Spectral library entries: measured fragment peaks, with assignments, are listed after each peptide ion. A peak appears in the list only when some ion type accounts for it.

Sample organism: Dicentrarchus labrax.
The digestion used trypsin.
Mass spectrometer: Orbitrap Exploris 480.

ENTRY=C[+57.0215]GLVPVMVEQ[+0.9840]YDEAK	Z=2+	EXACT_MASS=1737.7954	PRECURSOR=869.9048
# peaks
129.102 [67] y1-H2O, 130.086 [15] y1-NH3, 133.043 [40] a1, 136.076 [46] imm Y, 147.113 [36] y1
169.134 [65] internal VP-CO, 185.165 [48] internal LV-CO, 190.064 [21] a2, 197.128 [72] internal VP, 201.123 [13] y2-NH3
213.159 [22] internal LV, 218.059 [296] b2, 218.149 [23] y2, 270.181 [11] internal GLV, 303.148 [148] a3
313.133 [13] b3-H2O, 328.168 [43] internal PVM, 329.180 [15] y3-H2O, 331.143 [999] b3, 347.193 [13] y3
402.217 [100] a4, 427.237 [36] internal VPVM, 430.212 [73] b4, 462.221 [19] y4, 556.280 [33] internal PVMVE
625.282 [44] y5, 655.304 [25] y11^2, 685.323 [40] internal PVMVEQ[+0.9840], 754.327 [43] y6, 883.372 [60] y7
1113.486 [86] y9, 1212.548 [32] y10, 1291.592 [21] y11-H2O, 1309.602 [591] y11, 1408.671 [42] y12
Est. probability: 99%

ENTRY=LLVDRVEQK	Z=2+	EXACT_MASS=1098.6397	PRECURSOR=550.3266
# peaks
129.102 [441] y1-H2O, 130.086 [229] y1-NH3, 147.113 [442] y1, 199.180 [942] a2, 227.175 [394] b2
257.161 [157] y2-H2O, 258.143 [171] y2-NH3, 275.171 [117] y2, 386.204 [55] y3-H2O, 437.243 [124] y7^2
485.274 [37] y4-H2O, 493.785 [250] y8^2, 541.816 [101] precursor-NH3^2, 597.375 [80] b5, 659.381 [115] y5
696.448 [49] b6, 757.382 [94] y6-NH3, 774.403 [365] y6, 825.481 [433] b7, 855.467 [117] y7-H2O
856.453 [207] y7-NH3, 873.479 [999] y7, 953.540 [216] b8, 986.558 [224] y8
Est. probability: 99%

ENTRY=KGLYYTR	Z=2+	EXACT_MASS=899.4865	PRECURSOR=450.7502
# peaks
136.076 [906] imm Y, 158.093 [166] y1-NH3, 169.098 [99] b2-NH3, 175.119 [448] y1, 186.124 [65] b2
259.141 [78] y2-NH3, 276.166 [90] y2, 422.202 [42] y3-NH3, 439.231 [71] y3, 442.237 [253] precursor-NH3^2
602.295 [264] y4, 715.382 [213] y5, 755.367 [340] y6-NH3, 772.399 [999] y6
Est. probability: 99%